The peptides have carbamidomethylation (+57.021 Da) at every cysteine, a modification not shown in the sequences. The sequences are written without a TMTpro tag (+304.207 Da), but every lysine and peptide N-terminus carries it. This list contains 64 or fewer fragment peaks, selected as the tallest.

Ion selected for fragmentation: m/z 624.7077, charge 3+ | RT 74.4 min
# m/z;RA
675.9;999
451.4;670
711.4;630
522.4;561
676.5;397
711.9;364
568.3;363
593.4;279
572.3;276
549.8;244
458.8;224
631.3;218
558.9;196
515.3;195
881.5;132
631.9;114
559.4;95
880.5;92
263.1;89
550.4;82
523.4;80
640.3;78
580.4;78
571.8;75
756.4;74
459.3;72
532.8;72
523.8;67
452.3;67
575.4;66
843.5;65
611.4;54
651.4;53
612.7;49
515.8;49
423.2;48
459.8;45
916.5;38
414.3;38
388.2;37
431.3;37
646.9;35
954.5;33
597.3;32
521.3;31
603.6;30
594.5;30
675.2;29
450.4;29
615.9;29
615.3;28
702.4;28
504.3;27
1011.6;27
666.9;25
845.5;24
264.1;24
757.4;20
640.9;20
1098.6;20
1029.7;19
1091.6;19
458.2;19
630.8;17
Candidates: {"AGTPTLALSYAAK": 0.99}
Modifications: only the fixed ones
Calculated monoisotopic mass: 1871.1013 Da
Precursor mass error: -0.0 ppm
Share of listed intensity explained: 60%
Cleavages seen: 8 of 12
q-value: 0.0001
Source protein: dTDP-4-dehydrohamnose 3,5-epimerase (KY5_0149c, A0A291Q0Z1)
Taxon: Streptomyces formicae
Peak labels: 414.3 (b6-H2O++), 423.2 (b6++), 451.4 (y1), 452.3 (y1 iso1), 458.8 (b7++), 504.3 (y2-H2O), 515.3 (b8++), 522.4 (y2), 523.4 (y2 iso1), 549.8 (b9-H2O++), 558.9 (b9++), 575.4 (y3-H2O), 593.4 (y3), 594.5 (y3 iso1), 631.3 (b4), 666.9 (b11-H2O++), 675.9 (b11++), 702.4 (b12-H2O++), 711.4 (b12++), 756.4 (y4), 757.4 (y4 iso1), 843.5 (y5), 845.5 (b6), 916.5 (b7), 1029.7 (b8)

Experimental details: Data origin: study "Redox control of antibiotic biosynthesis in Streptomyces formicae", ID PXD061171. This sample is of Streptomyces formicae origin. Sample details: material: whole-cell biomass; medium: SFM agar; time: 5 days growth. Protease: trypsin. Run on Orbitrap Eclipse, fragmented with CID. Fragment m/z values are accurate only to about 0.5.